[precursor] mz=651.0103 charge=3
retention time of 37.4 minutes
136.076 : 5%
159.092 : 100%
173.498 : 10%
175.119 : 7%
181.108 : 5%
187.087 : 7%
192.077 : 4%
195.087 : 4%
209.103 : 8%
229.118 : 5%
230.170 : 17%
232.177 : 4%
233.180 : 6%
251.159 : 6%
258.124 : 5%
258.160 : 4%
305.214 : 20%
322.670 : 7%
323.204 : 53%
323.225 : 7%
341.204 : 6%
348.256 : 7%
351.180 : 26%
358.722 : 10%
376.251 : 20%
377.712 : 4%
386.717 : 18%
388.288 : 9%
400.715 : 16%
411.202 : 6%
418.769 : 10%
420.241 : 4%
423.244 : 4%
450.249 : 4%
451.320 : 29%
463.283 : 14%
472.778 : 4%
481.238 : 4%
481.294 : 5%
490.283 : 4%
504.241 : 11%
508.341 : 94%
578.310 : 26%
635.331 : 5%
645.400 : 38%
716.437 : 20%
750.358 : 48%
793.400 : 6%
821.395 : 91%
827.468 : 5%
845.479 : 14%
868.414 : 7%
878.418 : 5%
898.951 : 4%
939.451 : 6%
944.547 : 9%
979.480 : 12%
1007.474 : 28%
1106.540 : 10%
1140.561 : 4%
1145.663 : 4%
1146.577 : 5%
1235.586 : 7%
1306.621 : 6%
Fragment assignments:
451.32	y1 +K(tmtpro)
508.34	y2 +G
645.40	y3 +H
323.20	y3++
716.44	y4 +A
358.72	y4++
845.48	y5 +E
423.24	y5++
944.55	y6 +V
472.78	y6++
376.25	b1 +(tmtpro)-A
463.28	b2 +S
750.36	b12++
827.47	y5-H2O
348.26	a1
181.11	int. AH-CO
195.09	int. HG
209.10	int. AH
229.12	int. VE
258.12	int. AW
159.09	imm(W)
305.21	intact tag
Assignment: (tmtpro)-ASNGDAWVEAHGK(tmtpro) via the M+1 peak
Posterior probability: 80%
Alternative assignments: other - 20%
Neutral mass: 1950.009 Da (M+1 peak)

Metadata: The material is from Rattus norvegicus. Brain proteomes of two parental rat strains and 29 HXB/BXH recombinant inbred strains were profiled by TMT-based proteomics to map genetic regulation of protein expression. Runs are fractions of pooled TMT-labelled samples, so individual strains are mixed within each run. Conditions of this sample: material: whole brain. Digest: trypsin. How were the spectra acquired? On Orbitrap Fusion, using HCD.